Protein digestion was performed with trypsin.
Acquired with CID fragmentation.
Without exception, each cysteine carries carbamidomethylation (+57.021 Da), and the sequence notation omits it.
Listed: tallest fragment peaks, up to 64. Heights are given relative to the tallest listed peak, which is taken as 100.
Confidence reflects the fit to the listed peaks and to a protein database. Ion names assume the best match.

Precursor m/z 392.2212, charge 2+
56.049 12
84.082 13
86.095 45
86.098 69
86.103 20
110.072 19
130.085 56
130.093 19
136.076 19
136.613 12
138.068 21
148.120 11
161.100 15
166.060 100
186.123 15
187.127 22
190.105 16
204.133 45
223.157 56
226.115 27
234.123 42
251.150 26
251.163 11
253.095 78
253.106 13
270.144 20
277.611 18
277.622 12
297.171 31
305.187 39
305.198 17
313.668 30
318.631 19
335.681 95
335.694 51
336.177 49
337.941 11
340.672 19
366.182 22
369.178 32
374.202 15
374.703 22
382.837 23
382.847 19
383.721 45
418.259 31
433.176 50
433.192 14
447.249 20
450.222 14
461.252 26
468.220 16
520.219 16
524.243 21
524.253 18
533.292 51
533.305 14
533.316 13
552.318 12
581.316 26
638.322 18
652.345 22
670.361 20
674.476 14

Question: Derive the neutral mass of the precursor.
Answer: 782.428 Da. Working: subtract the proton mass 1.00728 from the m/z, then multiply by 2.

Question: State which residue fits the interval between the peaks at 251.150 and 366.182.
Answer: A residue mass of 115.027, that of aspartate (D), matches the observed gap of 115.032.

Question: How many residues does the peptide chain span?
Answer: Its length is 7 residues.

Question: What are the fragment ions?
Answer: 204.133 [y(2)], 305.187 [y(3)], 418.259 [y(4)], 533.292 [y(5)], 670.361 [y(6)], 335.681 [y(6)++], 251.150 [b(2)], 366.182 [b(3)], 130.085 [y(1)-NH3], 186.123 [y(2)-H2O], 652.345 [y(6)-H2O], 461.252 [b(4)-H2O], 223.157 [a(2)], 84.082 [imm(K-NH3)], 86.095 [imm(L/I)], 110.072 [imm(H)]

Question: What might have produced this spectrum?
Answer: IHDITGK (0.95)

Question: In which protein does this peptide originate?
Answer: Fibrinogen gamma chain (FGG, P02679), residues 171 to 177.

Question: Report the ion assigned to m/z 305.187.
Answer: Peak m/z 305.187 -> y(3): the last 3 residues (TGK), charge 1+.

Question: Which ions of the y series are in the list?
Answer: y2, y3, y4, y5 and y6.